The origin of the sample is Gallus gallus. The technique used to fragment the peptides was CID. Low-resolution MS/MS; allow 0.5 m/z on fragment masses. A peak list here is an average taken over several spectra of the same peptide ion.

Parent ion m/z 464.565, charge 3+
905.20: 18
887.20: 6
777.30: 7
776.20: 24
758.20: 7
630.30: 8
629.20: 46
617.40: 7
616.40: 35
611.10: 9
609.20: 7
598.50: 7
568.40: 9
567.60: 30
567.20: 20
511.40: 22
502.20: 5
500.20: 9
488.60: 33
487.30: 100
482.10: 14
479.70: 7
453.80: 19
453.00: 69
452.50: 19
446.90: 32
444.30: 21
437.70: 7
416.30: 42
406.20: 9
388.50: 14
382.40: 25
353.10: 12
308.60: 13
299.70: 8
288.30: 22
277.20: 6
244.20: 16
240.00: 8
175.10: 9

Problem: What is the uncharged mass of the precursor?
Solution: Mass (neutral) 1390.673 Da, computed as (m/z − 1.00728) × 3.

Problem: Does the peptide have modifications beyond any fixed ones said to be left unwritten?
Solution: No, none.

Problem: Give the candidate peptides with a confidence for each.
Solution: EQLEEFEAQLR (prob. 99%)

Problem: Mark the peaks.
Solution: 175.10: y1, 240.00: b2-H2O, 244.20: y4²⁺, 288.30: y2, 299.70: y5-H2O²⁺, 308.60: y5²⁺, 353.10: b3-H2O, 382.40: y6²⁺, 388.50: b6²⁺, 416.30: y3, 437.70: y7-H2O²⁺, 444.30: b7-H2O²⁺, 446.90: y7²⁺, 453.00: b7²⁺, 479.70: b8-H2O²⁺, 482.10: b4-H2O, 487.30: y4, 488.60: b8²⁺, 500.20: b4, 502.20: y8-H2O²⁺, 511.40: y8²⁺, 567.60: y9²⁺, 609.20: b10²⁺, 616.40: y5, 617.40: y5+i, 629.20: b5, 630.30: b5+i, 758.20: b6-H2O, 776.20: b6, 777.30: b6+i, 905.20: b7

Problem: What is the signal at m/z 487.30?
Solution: Ion y4 is the peak at m/z 487.30: the last 4 residues (AQLR), charge 1+.

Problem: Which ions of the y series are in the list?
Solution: y1, y2, y3, y4, y5, y6, y7, y8 and y9.